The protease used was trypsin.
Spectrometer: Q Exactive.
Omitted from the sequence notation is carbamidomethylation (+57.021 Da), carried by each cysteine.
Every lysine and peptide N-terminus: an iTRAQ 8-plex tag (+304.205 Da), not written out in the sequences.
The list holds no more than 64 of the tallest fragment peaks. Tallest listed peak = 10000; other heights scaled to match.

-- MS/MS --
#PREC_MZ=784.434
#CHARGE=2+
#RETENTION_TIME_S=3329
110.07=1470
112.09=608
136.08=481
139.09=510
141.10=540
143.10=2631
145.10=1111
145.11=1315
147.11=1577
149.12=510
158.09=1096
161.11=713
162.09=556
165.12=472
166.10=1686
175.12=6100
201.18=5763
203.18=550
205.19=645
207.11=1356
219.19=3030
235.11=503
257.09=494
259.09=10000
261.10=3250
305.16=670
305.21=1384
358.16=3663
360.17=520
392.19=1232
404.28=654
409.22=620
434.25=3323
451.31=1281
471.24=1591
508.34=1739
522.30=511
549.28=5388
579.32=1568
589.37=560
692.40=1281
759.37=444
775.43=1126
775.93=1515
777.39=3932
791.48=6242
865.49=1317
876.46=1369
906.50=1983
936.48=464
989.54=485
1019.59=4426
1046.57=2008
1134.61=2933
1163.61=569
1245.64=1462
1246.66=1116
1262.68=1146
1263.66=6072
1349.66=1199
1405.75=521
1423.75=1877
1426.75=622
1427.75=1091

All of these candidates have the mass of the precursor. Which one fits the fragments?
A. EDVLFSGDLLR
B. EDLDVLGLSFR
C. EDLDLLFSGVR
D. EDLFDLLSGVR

B fits best. Matched b and y ion counts: 5 for A, 16 for B, 8 for C and 6 for D.

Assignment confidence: 0.99
Peak assignments: imm. R-NH3 = 112.09, y1-NH3 = 158.09, y1 = 175.12, internal-SF-CO = 207.11, internal-SF = 235.11, y2-NH3 = 305.16, cleaved tag = 305.21, y3-NH3 = 392.19, y3 = 409.22, b1 = 434.25, y4 = 522.30, b2 = 549.28, y5 = 579.32, y6 = 692.40, b4-H2O = 759.37, parent-H2O++ = 775.43, parent-NH3++ = 775.93, b4 = 777.39, y7 = 791.48, b5 = 876.46, y8 = 906.50, b6 = 989.54, y9 = 1019.59, b7 = 1046.57, y10 = 1134.61, b9 = 1246.66